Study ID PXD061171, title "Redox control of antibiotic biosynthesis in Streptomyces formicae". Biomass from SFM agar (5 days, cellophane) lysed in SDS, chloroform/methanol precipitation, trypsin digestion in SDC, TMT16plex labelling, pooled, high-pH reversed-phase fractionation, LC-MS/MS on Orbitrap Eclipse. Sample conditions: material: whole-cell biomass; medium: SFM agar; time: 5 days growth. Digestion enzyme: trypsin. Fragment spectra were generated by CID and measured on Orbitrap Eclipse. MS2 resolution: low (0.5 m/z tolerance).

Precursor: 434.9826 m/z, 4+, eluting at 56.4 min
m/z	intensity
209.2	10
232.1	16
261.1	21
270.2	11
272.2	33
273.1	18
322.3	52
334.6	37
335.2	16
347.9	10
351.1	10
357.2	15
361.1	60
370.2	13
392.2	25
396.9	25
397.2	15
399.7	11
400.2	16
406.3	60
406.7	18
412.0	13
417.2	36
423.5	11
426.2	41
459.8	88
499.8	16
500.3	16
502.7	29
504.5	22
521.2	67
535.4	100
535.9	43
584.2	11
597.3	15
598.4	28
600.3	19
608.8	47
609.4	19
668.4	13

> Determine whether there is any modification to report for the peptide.
Yes, specifically a TMTpro tag on the N-terminus and carbamidomethylation on C10.

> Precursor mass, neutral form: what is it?
Applying (m/z − 1.00728) × 4 yields 1735.901 Da.

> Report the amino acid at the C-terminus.
R (arginine).

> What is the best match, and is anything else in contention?
1. (tmtpro)-TAHGTLLAFC(cam)EGR | 0.99

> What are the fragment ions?
232.1 (y2+), 261.1 (y4++), 334.6 (y5++), 361.1 (y3+), 370.2 (y6++), 406.3 (b1+), 500.3 (b7++), 521.2 (y4+), 535.4 (b8++), 608.8 (b9++), 668.4 (y5+)

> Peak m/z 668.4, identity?
Ion: y5+. m/z: 668.4. Corresponds to the last 5 residues (FCEGR), charge 1+.

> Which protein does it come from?
exo-alpha-sialidase (KY5_2262c, A0A291Q664), residues 27 to 39.